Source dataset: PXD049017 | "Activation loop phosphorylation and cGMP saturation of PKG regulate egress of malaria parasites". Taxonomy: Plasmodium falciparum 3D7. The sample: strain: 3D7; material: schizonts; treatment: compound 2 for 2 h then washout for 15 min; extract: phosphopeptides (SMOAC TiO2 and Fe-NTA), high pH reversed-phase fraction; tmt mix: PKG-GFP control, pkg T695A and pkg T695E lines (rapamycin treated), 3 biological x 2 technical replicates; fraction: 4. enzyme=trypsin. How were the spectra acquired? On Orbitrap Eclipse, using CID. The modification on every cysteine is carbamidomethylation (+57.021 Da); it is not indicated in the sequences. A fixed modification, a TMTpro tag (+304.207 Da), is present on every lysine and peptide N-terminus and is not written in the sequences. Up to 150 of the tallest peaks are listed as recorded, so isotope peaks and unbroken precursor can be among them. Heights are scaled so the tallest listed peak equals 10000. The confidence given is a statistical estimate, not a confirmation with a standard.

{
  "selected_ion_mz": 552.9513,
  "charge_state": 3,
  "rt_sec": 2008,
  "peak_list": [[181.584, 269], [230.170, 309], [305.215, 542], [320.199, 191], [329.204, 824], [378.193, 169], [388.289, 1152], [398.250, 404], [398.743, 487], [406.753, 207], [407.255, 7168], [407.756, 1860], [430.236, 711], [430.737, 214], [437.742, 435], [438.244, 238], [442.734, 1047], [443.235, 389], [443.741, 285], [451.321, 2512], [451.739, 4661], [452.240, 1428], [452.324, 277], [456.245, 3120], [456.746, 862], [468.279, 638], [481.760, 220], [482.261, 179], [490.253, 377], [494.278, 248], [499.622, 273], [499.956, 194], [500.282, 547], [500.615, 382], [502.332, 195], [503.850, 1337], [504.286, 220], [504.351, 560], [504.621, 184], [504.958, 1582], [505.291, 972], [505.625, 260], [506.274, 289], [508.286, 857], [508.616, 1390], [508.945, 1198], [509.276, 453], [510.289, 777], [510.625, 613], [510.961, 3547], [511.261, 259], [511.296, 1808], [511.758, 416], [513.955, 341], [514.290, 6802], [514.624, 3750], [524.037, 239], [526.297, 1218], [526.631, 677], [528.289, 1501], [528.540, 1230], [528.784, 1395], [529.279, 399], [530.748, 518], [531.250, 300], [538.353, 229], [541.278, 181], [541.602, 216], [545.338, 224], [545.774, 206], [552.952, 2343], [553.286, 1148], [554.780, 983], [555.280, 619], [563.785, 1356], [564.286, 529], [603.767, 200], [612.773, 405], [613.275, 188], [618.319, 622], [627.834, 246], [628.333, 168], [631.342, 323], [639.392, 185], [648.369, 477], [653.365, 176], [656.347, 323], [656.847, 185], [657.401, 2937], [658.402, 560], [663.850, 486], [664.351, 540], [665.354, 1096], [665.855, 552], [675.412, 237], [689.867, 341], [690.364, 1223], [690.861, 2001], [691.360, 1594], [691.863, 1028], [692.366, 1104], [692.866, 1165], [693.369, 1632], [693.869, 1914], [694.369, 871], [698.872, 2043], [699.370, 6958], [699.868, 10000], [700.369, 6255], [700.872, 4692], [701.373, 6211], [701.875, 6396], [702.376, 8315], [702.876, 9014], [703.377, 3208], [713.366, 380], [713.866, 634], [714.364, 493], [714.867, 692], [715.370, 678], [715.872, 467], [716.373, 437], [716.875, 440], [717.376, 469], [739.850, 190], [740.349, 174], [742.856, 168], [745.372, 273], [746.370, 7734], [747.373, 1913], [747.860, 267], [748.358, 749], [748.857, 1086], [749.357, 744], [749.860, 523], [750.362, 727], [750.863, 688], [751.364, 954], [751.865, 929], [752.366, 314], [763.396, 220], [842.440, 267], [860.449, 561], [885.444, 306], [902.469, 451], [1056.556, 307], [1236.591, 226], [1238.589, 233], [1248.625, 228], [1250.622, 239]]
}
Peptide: YYDRHS(ph)K 0.99
Molecular formula: C59[13C]14H112N15[15N]4O22P
Monoisotopic mass: 1655.8318 Da
From protein: RNA helicase (PF3D7_1030100, Q8IJA4)
Protein's organism: Plasmodium falciparum
Observed mass: 1655.832 Da
Peak labels:
m/z 451.321: y1
m/z 618.319: y2
m/z 378.193: y3²⁺
m/z 456.245: y4²⁺
m/z 468.279: b1
m/z 631.342: b2
m/z 746.370: b3
m/z 902.469: b4
m/z 451.739: b4²⁺
m/z 603.767: b6²⁺
m/z 657.401: y3-H3PO4
m/z 329.204: y3-H3PO4²⁺
m/z 407.255: y4-H3PO4²⁺
m/z 885.444: b4-NH3
m/z 442.734: b4-H2O²⁺
m/z 511.261: b5-H2O²⁺
m/z 511.758: b5-NH3²⁺
m/z 554.780: b6-H3PO4²⁺
m/z 552.952: prec³⁺
m/z 305.215: intact tag
m/z 407.756: y4-H3PO4²⁺ iso1
m/z 443.235: b4-H2O²⁺ iso1
m/z 443.741: b4-H2O²⁺ iso2
m/z 452.240: b4²⁺ iso1
m/z 452.324: y1 iso1
m/z 456.746: y4²⁺ iso1
m/z 553.286: prec³⁺ iso1
m/z 555.280: b6-H3PO4²⁺ iso1
m/z 658.402: y3-H3PO4 iso1
m/z 747.373: b3 iso1